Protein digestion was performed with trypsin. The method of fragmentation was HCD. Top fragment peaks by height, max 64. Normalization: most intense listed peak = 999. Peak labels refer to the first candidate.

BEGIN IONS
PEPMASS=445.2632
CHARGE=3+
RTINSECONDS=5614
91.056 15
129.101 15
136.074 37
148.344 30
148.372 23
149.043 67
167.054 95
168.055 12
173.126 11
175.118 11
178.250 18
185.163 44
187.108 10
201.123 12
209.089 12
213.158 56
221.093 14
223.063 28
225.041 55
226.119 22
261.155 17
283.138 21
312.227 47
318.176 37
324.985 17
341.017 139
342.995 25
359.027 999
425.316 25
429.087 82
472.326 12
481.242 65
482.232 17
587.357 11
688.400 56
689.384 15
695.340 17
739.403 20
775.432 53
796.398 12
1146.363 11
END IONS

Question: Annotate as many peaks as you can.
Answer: y2+ = 261.16, y3+ = 318.18, y4+ = 481.24, y6+ = 695.34, y7+ = 796.40, b2+ = 213.16, b3+ = 312.23, b4+ = 425.32, y1-H2O+ = 129.10, a2+ = 185.16, immonium Y = 136.07

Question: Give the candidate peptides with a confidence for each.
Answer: VIVILTDVYGNK 0.99

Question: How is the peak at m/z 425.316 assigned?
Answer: Peak m/z 425.316 -> b4+: the first 4 residues (VIVI), charge 1+.

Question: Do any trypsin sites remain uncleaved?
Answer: No.

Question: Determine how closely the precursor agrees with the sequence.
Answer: The computed m/z is 445.2624; the error is therefore +1.8 ppm.

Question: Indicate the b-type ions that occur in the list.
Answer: b2, b3 and b4.